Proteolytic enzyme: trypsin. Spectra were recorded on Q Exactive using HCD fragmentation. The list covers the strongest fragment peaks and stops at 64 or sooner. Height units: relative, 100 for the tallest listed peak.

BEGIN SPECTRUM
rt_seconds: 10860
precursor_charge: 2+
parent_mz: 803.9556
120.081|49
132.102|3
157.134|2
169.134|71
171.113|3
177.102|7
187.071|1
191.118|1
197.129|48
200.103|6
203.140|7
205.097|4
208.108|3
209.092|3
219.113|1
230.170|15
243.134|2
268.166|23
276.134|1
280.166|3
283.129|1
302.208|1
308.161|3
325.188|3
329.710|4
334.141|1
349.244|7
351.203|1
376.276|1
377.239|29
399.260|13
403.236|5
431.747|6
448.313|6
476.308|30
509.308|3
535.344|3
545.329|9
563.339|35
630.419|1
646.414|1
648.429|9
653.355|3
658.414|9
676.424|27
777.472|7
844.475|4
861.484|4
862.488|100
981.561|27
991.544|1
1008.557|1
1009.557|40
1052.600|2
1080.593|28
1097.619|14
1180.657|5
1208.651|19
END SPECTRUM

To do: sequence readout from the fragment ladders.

Converting the precursor at m/z 803.9556 (2+) to neutral mass gives 1605.897 Da.

Here is the y series, read from the C-terminus and starting from water plus a proton (19.018):
y1 132.102: +113.084 = L/I
y2 203.140: +71.038 = A
y3 302.208: +99.068 = V
y4 399.260: +97.052 = P
Last y ion to MH+: 1207.64 = an unresolved gap

Starting from a proton (1.007), the b series reads from the N-terminus:
b1 377.239: +376.232 = F with the terminal +229.16
b2 476.308: +99.069 = V
b3 563.339: +87.031 = S
b4 676.424: +113.085 = L/I
b? 862.488: +186.064 = maybe W, or A + D, or E + G; order not shown
b? 1009.557: +147.069 = F
b? 1080.593: +71.036 = A
b? 1208.651: +128.058 = Q

Result: (tmt)-FVSL[186.064]FAQPVAL, incomplete where a mass is shown. L is written for L/I.

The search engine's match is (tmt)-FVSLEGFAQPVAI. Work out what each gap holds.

186.064 = EG (calculated 186.064)
Peptide mass: 1605.897 Da (calculated).

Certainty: 99%
Fragment matches: {"y1": 132.102, "y2": 203.140, "y3": 302.208, "y4": 399.260, "b1": 377.239, "b2": 476.308, "b3": 563.339, "b4": 676.424, "b6": 862.488, "b7": 1009.557, "b8": 1080.593, "b9": 1208.651, "b3-18": 545.329, "b4-18": 658.414, "b6-18": 844.475, "b7-18": 991.544, "a1": 349.244, "a2": 448.313, "a3": 535.344, "a4": 648.429, "a7": 981.561, "a8": 1052.600, "a9": 1180.657, "internal-PV-28": 169.134, "internal-VA": 171.113, "internal-GF-28": 177.102, "internal-EG": 187.071, "internal-FA-28": 191.118, "internal-PV": 197.129, "internal-AQ": 200.103, "internal-GF": 205.097, "internal-FA": 219.113, "internal-LE": 243.134, "internal-PVA": 268.166, "internal-GFA": 276.134, "internal-QPV": 325.188, "internal-EGF": 334.141, "F immonium": 120.081, "tag ion": 230.170}